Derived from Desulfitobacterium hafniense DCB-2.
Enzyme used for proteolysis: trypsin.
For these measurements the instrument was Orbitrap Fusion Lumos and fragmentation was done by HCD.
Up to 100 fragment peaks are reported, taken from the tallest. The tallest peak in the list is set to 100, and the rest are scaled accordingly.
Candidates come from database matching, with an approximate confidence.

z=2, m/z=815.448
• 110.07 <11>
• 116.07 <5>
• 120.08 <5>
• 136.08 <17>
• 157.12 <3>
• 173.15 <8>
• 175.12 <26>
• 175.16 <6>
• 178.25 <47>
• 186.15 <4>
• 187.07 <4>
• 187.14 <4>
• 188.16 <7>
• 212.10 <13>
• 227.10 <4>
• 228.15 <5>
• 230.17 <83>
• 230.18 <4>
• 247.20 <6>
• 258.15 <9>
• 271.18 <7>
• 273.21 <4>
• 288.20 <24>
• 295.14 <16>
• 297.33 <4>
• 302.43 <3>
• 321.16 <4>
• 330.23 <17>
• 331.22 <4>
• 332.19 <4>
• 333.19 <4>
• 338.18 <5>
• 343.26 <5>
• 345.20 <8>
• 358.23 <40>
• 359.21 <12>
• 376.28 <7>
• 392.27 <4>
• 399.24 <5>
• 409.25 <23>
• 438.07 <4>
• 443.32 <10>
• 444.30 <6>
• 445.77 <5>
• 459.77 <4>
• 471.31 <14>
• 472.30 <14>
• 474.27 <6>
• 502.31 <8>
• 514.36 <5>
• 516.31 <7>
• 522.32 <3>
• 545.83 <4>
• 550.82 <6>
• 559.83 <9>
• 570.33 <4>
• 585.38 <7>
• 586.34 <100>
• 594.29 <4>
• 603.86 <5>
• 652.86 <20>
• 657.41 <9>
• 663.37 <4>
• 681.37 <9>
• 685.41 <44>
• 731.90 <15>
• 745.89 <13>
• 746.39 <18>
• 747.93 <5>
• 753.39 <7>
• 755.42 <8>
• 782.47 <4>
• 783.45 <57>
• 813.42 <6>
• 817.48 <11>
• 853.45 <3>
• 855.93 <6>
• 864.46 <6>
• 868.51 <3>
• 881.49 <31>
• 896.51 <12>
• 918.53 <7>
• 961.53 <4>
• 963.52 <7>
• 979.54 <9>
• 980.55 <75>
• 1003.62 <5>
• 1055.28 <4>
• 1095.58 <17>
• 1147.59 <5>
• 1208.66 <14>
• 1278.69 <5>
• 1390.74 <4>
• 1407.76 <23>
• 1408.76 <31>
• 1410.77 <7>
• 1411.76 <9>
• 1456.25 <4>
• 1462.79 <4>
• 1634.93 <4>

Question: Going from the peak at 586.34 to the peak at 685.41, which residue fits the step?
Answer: gap=99.07; residue=valine (V); residue mass=99.07

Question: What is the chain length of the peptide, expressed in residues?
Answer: Length: 12 residues.

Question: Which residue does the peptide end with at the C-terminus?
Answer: Arginine, i.e. R.

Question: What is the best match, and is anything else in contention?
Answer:
1) (+229.16)-QIDVPNM(+15.99)IGELR: 99%

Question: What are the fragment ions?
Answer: 586.34: b3; 230.17: intact tag; 980.55: y9-CH4SO; 783.45: precursor-CH4SO²⁺; 685.41: b4; 358.23: b1; 881.49: y8-CH4SO; 175.12: y1; 288.20: y2; 330.23: a1; 1095.58: y10-CH4SO; 471.31: b2; 1208.66: y11-CH4SO; 896.51: b6; 443.32: a2; 657.41: a4; 979.54: b7-CH4SO; 271.18: y2-NH3; 474.27: y4; 1278.69: b10-CH4SO; 399.24: y3-H2O; 782.47: b5; 570.33: y5-NH3; 868.51: a6

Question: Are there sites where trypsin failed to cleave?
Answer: No missed sites.

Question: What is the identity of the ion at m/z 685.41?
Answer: m/z 685.41, ion b4, the first 4 residues (QIDV), charge 1+.

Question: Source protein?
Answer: 4Fe-4S ferredoxin-type domain-containing protein (Dhaf_2910, B8FYL0), residues 379 to 390.

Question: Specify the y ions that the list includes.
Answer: y1, y2 and y4.